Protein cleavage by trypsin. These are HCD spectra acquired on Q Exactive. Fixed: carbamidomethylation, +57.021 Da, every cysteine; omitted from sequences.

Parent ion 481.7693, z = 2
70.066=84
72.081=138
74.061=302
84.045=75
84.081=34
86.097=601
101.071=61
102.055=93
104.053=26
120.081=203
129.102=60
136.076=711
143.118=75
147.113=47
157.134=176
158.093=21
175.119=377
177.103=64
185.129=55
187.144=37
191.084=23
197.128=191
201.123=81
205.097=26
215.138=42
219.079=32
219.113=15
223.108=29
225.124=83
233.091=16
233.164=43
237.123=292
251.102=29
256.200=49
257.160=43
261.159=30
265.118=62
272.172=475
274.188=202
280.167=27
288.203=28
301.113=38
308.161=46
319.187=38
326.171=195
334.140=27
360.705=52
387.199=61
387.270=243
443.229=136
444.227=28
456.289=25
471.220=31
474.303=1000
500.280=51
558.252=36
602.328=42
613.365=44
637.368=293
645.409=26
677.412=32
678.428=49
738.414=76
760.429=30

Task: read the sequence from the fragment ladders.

Neutral mass 961.524 Da (precursor m/z 481.7693, 2+).

The y ladder begins at 19.018 (water plus a proton) and is read from the C-terminus:
y1 175.119: +156.101 = R
y2 274.188: +99.069 = V
y3 387.270: +113.082 = L/I
y4 474.303: +87.033 = S
y5 637.368: +163.065 = Y
y6 738.414: +101.046 = T
How far from the last y ion to MH+? 224.12 = residues not identified by this step

Series: b; read from: N-terminus; start: a proton (1.007):
b? 225.124: +224.117 = residues not identified by this step
b? 326.171: +101.047 = T

Reading, N- to C-terminus: [224.117]TYSLVR (unresolved stretches are given as masses). Read L as L or I.

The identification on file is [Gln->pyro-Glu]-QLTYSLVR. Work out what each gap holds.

224.117 = [Gln->pyro-Glu]-QL (calculated 224.116)
Calculated mass 961.523 Da; observed 961.524 Da.

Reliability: 99%
Identified fragments: imm V at 72.08 | imm T at 74.06 | a1 at 84.05 | imm L/I at 86.10 | imm Q at 101.07 | imm Y at 136.08 | y1-NH3 at 158.09 | y1 at 175.12 | internal-LT-CO at 187.14 | a2 at 197.13 | internal-SL at 201.12 | internal-LT at 215.14 | internal-YS-CO at 223.11 | b2 at 225.12 | internal-YS-H2O at 233.09 | internal-TY-CO at 237.12 | internal-YS at 251.10 | y2-NH3 at 257.16 | internal-TY at 265.12 | y2 at 274.19 | b3-H2O at 308.16 | y5++ at 319.19 | b3 at 326.17 | y6-H2O++ at 360.71 | y3 at 387.27 | y4-H2O at 456.29 | b4-H2O at 471.22 | y4 at 474.30 | b5-H2O at 558.25 | y5 at 637.37 | y6 at 738.41